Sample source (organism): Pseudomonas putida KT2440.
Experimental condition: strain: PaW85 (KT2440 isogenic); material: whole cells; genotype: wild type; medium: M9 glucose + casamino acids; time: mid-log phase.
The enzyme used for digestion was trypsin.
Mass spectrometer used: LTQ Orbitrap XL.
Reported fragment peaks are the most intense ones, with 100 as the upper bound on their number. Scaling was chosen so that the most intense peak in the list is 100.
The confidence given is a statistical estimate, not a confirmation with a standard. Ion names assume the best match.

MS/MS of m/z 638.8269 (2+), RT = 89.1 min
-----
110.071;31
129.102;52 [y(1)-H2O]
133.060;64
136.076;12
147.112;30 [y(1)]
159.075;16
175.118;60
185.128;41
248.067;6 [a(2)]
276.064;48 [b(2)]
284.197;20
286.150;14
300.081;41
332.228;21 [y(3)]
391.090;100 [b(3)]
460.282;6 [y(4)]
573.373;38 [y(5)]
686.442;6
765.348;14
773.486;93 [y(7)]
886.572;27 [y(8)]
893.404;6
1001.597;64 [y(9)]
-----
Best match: DC[Carbamidomethyl]DLSIIQGKK
Probability correct: 90%
PTMs: carbamidomethylation on C2
Monoisotopic mass: 1275.6493 Da
Precursor mass error: -7.9 ppm
Cleavages seen: 7 of 10
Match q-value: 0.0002
Protein match: Ketol-acid reductoisomerase (NADP(+)) (ilvC, Q88DZ0)
Position in protein: 8-18
Protein's organism: Pseudomonas putida
Order taken from the database: D1-C2, S5-I6, G9-K10